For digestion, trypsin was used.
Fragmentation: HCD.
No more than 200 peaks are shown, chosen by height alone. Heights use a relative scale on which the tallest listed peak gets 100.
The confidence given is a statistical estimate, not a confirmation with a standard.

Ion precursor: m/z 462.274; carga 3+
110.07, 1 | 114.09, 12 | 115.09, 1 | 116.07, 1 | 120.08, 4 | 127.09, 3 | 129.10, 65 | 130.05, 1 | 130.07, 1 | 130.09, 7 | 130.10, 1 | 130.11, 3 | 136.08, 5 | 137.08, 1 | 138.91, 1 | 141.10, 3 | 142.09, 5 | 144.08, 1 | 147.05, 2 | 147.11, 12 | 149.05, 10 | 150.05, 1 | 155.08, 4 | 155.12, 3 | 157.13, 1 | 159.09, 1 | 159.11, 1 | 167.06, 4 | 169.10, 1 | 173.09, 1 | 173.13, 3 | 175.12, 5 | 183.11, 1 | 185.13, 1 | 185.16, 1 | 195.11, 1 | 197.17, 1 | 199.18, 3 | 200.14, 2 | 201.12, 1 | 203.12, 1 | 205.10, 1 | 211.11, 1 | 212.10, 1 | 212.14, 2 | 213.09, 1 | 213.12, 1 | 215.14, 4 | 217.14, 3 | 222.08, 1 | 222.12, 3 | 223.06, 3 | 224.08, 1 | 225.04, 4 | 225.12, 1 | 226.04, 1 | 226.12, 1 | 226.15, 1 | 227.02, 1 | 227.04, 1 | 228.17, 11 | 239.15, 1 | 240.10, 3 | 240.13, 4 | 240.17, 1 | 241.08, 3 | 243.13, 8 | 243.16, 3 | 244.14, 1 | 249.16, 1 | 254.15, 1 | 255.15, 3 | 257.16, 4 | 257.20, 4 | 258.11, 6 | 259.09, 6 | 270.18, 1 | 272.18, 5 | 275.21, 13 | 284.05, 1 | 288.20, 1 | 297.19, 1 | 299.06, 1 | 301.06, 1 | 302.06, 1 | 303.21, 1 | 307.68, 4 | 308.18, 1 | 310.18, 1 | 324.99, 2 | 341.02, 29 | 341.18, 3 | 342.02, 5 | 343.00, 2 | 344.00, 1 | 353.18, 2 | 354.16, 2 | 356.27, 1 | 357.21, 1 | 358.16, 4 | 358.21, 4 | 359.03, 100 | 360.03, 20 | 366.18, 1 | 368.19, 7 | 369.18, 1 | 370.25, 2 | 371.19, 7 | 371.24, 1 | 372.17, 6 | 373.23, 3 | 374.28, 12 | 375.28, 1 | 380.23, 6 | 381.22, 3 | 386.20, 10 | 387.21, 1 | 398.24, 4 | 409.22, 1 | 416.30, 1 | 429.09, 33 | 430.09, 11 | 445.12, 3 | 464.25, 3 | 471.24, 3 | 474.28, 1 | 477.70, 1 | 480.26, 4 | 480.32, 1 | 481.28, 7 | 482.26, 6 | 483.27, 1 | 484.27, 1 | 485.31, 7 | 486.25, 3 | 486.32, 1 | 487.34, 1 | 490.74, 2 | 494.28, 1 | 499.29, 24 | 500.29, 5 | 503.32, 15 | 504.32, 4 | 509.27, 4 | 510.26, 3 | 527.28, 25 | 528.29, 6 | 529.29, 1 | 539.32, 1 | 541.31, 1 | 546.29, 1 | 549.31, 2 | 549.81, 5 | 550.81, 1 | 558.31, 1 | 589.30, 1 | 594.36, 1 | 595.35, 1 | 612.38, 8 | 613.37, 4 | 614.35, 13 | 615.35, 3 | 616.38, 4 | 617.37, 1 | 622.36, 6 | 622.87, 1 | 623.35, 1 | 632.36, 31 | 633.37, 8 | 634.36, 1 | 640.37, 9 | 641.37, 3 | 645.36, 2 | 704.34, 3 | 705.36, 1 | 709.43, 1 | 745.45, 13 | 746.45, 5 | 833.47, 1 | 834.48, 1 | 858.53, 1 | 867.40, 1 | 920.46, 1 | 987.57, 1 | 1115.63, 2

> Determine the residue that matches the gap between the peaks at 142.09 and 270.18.
The interval measures 128.09 and matches lysine (K), residue mass 128.09.

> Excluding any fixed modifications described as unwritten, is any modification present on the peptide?
Yes, the peptide carries acetylation on the N-terminus.

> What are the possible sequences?
1) [Acetyl]-VKQELLEEVKK (very strong)

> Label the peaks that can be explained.
  114.09 a1
  129.10 y1-H2O
  130.09 y1-NH3
  142.09 b1
  147.11 y1
  243.16 y4-H2O++
  257.20 y2-H2O
  270.18 b2
  275.21 y2
  307.68 y5-H2O++
  308.18 y5-H2O++ M+1
  353.18 internal QEL-H2O
  356.27 y3-H2O
  357.21 internal EVK
  358.16 internal EEV
  368.19 internal KQE-H2O
  370.25 a3
  371.19 internal QEL
  373.23 y6++
  374.28 y3
  375.28 y3 M+1
  380.23 b3-H2O
  381.22 b3-NH3
  386.20 internal KQE
  387.21 internal KQE M+1
  398.24 b3
  471.24 internal LEEV
  485.31 y4-H2O
  486.25 internal EEVK
  486.32 y4-H2O M+1
  499.29 a4
  500.29 a4 M+1
  503.32 y4
  504.32 y4 M+1
  509.27 b4-H2O
  510.26 b4-NH3
  527.28 b4
  528.29 b4 M+1
  529.29 b4 M+2
  549.31 y9-H2O++
  549.81 y9-NH3++
  612.38 a5
  614.35 y5-H2O
  615.35 y5-H2O M+1
  622.36 y10++
  623.35 b5-NH3
  632.36 y5
  633.37 y5 M+1
  634.36 y5 M+2
  640.37 b5
  641.37 b5 M+1
  745.45 y6
  746.45 y6 M+1
  858.53 y7
  987.57 y8
  1115.63 y9

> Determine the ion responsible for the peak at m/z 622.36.
The peak at m/z 622.36 belongs to y10++, i.e. the last 10 residues (KQELLEEVKK), charge 2+.

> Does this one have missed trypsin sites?
Missed after K2 and K10; count 2.